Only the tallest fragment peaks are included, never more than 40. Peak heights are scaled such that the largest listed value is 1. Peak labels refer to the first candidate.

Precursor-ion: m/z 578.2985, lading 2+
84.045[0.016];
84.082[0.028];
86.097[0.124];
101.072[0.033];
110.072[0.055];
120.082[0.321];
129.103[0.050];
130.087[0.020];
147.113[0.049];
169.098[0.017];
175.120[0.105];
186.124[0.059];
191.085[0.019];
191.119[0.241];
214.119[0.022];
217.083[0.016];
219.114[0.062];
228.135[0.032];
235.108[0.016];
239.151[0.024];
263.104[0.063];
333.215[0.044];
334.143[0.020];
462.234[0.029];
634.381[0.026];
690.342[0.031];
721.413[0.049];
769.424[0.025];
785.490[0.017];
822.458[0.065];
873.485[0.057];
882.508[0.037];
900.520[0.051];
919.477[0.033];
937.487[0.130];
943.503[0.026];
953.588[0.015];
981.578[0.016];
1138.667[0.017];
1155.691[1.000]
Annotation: 147.113 -> y1 +K; 333.215 -> y3 +SV; 634.381 -> y6 +TSI; 721.413 -> y7 +S; 822.458 -> y8 +T; 937.487 -> y9 +D; 219.114 -> b2 +AF; 334.143 -> b3 +D; 129.103 -> y1-H2O; 130.087 -> y1-NH3; 919.477 -> y9-H2O; 191.119 -> a2; 84.082 -> imm. K-NH3; 86.097 -> imm. L/I; 120.082 -> imm. F
ID: AFDTSTSISVK
Assignment confidence: 0.99
PTMs: none | Precursor mass error: +0.5 ppm | Bonds covered: 6 of 10 | From protein: PASTA domain protein (SRIMR7_06685, A0ABY3YVX2) | Residues: 160-170 | Species: Streptomyces rimosus | Order not shown by the fragments: A1-F2, T6-I8, S9-V10

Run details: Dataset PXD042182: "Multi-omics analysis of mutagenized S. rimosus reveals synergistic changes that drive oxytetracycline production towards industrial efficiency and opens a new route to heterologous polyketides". This sample is of Streptomyces rimosus subsp. rimosus origin. Conditions of this sample: material: cells. Protease used: trypsin. The instrument used was Q Exactive HF. These are deconvoluted peaks, so an ion of higher charge, the precursor included, can appear at its 1+ m/z.